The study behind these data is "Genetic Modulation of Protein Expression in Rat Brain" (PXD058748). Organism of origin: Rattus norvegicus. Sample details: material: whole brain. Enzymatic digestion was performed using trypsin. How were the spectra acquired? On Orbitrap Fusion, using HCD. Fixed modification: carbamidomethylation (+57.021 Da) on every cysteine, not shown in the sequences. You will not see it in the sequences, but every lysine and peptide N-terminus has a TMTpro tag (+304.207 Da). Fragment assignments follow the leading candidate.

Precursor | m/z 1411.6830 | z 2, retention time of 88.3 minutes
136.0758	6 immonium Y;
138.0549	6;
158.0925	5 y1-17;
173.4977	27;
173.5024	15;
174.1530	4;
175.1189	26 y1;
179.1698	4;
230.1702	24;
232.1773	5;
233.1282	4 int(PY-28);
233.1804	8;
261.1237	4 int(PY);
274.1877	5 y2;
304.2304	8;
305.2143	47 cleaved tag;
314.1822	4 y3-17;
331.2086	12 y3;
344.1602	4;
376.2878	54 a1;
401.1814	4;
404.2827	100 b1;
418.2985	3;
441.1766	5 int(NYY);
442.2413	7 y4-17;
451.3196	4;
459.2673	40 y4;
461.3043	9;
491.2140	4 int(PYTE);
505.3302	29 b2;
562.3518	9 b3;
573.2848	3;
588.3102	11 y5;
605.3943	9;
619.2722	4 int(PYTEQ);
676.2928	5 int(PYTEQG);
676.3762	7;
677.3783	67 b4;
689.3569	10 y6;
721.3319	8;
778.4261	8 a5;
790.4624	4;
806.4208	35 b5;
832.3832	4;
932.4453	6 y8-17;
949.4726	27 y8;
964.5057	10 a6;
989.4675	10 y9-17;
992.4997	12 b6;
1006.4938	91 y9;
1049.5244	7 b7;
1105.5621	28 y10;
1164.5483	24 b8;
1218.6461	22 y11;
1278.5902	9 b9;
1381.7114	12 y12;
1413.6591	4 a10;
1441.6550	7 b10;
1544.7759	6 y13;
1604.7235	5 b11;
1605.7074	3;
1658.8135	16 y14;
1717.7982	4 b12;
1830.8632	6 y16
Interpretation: VTGDEWGDNYYLVGPYTEQGVR (confident)
Bond coverage: 20 of 21
Protein match: Glycogen [starch] synthase, muscle (Gys1, A2RRU1)
Protein positions: 53-74
Neutral mass: 2821.351 Da